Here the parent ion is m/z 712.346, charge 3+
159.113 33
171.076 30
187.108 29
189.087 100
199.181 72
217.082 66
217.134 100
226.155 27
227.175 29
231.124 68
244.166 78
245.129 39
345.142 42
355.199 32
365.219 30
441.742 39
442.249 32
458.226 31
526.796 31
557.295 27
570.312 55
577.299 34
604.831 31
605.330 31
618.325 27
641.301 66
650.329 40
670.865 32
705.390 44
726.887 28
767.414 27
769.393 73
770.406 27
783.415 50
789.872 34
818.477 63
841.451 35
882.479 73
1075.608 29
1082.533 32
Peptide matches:
1) VSEQLKC(+47.98)C(+57.02)SGILKEM(+15.99)FAK - fairly high
PTMs: trioxidation on C7, carbamidomethylation on C8 and oxidation on M15
Calculated mass: 2134.0108 Da
Bond coverage: 9 of 17
Protein match: Bromodomain-containing protein 4 (BRD4, O60885)
Neutral mass: 2134.016 Da
Assigned peaks: a2+ (159.113) | b2+ (187.108) | int. SEQ (345.142) | y3+ (365.219) | y7++ (441.742) | int. SEQL (458.226) | y9++ (526.796) | b5+ (557.295) | y10++ (570.312) | y5-CH4SO+ (577.299) | y11-CH4SO++ (618.325) | y5+ (641.301) | y11++ (650.329) | y6-CH4SO+ (705.390) | y6+ (769.393) | y13++ (789.872) | y7-CH4SO+ (818.477) | y7+ (882.479)

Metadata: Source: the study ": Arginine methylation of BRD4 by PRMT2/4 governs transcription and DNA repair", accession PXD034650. The sample analysed here came from Homo sapiens. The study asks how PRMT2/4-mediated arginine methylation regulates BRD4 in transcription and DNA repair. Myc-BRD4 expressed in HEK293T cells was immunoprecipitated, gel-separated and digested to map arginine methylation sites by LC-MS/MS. Sample conditions: strain: HEK293T; material: Myc-BRD4 immunoprecipitate gel band; genotype: overexpression of Myc-BRD4. Proteins were digested with trypsin. These are HCD spectra acquired on Orbitrap Fusion Lumos.